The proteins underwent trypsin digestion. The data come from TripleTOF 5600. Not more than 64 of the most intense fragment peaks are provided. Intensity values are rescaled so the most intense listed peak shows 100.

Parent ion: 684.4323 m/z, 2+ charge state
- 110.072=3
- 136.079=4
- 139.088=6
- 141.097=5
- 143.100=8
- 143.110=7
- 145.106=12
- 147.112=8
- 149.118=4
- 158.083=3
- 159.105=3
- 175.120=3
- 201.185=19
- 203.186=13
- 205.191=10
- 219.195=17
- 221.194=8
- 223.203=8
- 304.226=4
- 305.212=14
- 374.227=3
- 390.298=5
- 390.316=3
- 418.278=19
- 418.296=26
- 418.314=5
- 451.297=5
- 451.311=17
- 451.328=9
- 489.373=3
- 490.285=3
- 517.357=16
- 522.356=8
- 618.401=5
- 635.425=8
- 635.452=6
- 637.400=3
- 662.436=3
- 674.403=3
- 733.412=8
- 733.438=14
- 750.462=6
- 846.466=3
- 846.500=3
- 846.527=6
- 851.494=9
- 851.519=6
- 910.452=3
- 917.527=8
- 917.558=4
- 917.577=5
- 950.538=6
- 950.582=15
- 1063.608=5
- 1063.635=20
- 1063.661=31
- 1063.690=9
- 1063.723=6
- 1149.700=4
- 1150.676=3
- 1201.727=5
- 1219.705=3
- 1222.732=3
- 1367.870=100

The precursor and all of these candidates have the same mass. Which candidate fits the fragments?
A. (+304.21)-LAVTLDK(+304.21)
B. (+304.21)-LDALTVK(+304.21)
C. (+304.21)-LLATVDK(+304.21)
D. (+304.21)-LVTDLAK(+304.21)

Final answer: D, (+304.21)-LVTDLAK(+304.21). b and y ion matches: 4 for A, 5 for B, 4 for C and 12 for D.

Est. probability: 0.99
Matched peaks: 305.212 is tag ion, 390.298 is a(1), 418.296 is b(1), 451.311 is y(1), 489.373 is a(2), 517.357 is b(2), 522.356 is y(2), 618.401 is b(3), 635.452 is y(3), 733.438 is b(4), 750.462 is y(4), 846.527 is b(5), 851.519 is y(5), 917.558 is b(6), 950.582 is y(6), 1367.870 is prec